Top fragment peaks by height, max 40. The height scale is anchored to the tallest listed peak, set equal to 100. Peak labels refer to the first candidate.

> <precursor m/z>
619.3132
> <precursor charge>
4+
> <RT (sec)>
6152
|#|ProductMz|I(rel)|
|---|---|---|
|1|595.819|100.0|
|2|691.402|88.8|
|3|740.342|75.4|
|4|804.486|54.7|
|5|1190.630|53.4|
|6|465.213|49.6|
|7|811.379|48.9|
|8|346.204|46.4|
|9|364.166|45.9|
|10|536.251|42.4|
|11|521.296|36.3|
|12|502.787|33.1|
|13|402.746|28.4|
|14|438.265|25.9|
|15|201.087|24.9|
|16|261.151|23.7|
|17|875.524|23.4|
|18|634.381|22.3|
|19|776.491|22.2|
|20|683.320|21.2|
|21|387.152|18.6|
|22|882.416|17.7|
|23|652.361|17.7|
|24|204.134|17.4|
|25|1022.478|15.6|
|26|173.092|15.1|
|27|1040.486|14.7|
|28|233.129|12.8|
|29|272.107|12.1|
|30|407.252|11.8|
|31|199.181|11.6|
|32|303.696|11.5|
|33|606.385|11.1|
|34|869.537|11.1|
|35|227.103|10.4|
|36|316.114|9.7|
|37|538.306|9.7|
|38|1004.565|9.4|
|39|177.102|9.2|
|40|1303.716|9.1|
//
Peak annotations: 204.134 y_2 | 364.166 y_3 | 465.213 y_4 | 536.251 y_5 | 683.320 y_6 | 740.342 y_7 | 811.379 y_8 | 882.416 y_9 | 1040.486 y_11 | 407.252 b_3 | 521.296 b_4 | 261.151 b_4 2+ | 634.381 b_5 | 691.402 b_6 | 346.204 b_6 2+ | 804.486 b_7 | 402.746 b_7 2+ | 875.524 b_8 | 438.265 b_8 2+ | 1004.565 b_9 | 502.787 b_9 2+ | 538.306 b_10 2+ | 1190.630 b_11 | 595.819 b_11 2+ | 1303.716 b_12 | 652.361 b_12 2+ | 1022.478 y_11-H2O | 606.385 a_5 | 776.491 a_7 | 173.092 TA internal | 201.087 AE internal | 316.114 EAD internal | 387.152 AEAD internal
Suggested sequence: RHLNIGIAEADLMGTAAGFATC[Carbamidomethyl]GK, probability 0.99
Modifications: carbamidomethylation on C22
Formula: C105H172N32O33S2
Mass error: +1.2 ppm
Order not shown by the fragments: R1-L3, G14-T15, G23-K24

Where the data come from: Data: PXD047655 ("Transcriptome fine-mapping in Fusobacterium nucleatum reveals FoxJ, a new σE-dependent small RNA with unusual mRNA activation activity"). The sample comes from Fusobacterium nucleatum subsp. nucleatum ATCC 23726. Recorded for this sample: strain: ATCC 23726; material: cells; genome: NZ_CP028109.1. Proteolysis: trypsin. Acquisition details: instrument Orbitrap Fusion, fragmentation HCD.